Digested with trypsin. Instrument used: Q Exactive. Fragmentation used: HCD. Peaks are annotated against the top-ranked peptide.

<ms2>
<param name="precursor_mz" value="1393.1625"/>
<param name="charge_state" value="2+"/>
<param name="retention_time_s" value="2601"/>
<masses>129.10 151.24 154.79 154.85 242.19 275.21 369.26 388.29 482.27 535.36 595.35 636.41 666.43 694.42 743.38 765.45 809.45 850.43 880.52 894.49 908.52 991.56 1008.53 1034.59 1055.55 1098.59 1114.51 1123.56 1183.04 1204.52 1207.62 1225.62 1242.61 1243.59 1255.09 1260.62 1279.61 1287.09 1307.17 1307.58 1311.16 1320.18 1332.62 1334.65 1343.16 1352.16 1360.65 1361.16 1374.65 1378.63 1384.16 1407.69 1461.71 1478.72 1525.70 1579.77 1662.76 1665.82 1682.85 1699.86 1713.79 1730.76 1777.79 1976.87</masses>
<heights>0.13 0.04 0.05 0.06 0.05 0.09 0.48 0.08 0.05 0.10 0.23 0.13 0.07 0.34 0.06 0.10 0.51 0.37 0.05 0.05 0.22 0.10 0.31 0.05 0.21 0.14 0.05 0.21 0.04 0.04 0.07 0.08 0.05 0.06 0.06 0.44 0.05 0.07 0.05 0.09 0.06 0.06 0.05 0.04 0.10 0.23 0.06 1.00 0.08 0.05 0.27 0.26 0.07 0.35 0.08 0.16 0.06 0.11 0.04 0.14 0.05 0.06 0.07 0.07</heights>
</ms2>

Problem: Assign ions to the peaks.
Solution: 129.10 [y_1-18]; 242.19 [internal LK]; 275.21 [y_2]; 369.26 [b_3]; 388.29 [y_3]; 482.27 [internal VRPE]; 535.36 [y_4]; 595.35 [b_5]; 636.41 [y_5]; 666.43 [a_6]; 694.42 [b_6]; 765.45 [y_6]; 809.45 [b_7]; 880.52 [a_8]; 894.49 [y_7]; 908.52 [b_8]; 991.56 [b_9-64]; 1008.53 [y_8]; 1055.55 [b_9]; 1123.56 [y_9]; 1242.61 [y_10-18]; 1243.59 [y_10-17]; 1255.09 [y_21-64(2+)]; 1260.62 [y_10]; 1287.09 [y_21(2+)]; 1361.16 [precursor-64(2+)]; 1378.63 [b_12]; 1384.16 [precursor-18(2+)]; 1407.69 [y_11]; 1461.71 [y_12-17]; 1478.72 [y_12]; 1525.70 [b_13]; 1579.77 [y_13]; 1662.76 [b_14]; 1713.79 [b_15-64]; 1730.76 [y_14]; 1777.79 [b_15]; 1976.87 [y_16]

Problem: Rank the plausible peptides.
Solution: LVRPEVDVM[Oxidation]C[Trioxidation]TAFHDNEETFLKK 90%

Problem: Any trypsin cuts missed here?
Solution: No cut occurred after K22, so the count is 1.